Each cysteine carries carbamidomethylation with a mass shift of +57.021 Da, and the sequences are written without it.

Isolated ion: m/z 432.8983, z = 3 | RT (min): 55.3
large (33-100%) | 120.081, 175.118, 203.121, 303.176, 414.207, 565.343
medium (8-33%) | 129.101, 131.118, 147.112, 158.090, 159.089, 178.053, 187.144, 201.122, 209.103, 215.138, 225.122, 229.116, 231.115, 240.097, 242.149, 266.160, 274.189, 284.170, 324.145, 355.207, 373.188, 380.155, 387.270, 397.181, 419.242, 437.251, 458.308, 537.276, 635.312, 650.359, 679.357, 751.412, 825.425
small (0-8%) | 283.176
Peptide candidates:
1. LQMVEMPLAHK (very strong, 99%)
Mods: none
Elemental formula: C57H97N15O15S2
Bonds covered: 7 of 10
From protein: Serpin H1 (Serpinh1, P19324)
Protein positions: 252-262
Species: Mus musculus
Observed mass: 1295.673 Da
Residues the ladder does not order: L1-Q2, E5-M6, P7-L8
Annotated peaks: {"y1 +K": 147.11, "y2 +H": 284.17, "y3 +A": 355.21, "y5 +PL": 565.34, "y5(2+)": 283.18, "y7 +EM": 825.43, "b2 +LQ": 242.15, "b3 +M": 373.19, "y1-H2O": 129.10, "y2-H2O": 266.16, "y6-NH3": 679.36, "b2-NH3": 225.12, "internal PLAH": 419.24}

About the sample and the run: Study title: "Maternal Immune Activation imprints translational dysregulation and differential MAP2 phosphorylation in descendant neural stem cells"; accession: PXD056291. The analysed material came from Mus musculus. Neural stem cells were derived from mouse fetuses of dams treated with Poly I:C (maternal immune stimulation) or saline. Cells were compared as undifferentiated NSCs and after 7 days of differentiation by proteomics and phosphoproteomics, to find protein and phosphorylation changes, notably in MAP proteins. Cleavage enzyme: trypsin. Mass spectrometer used: Q Exactive.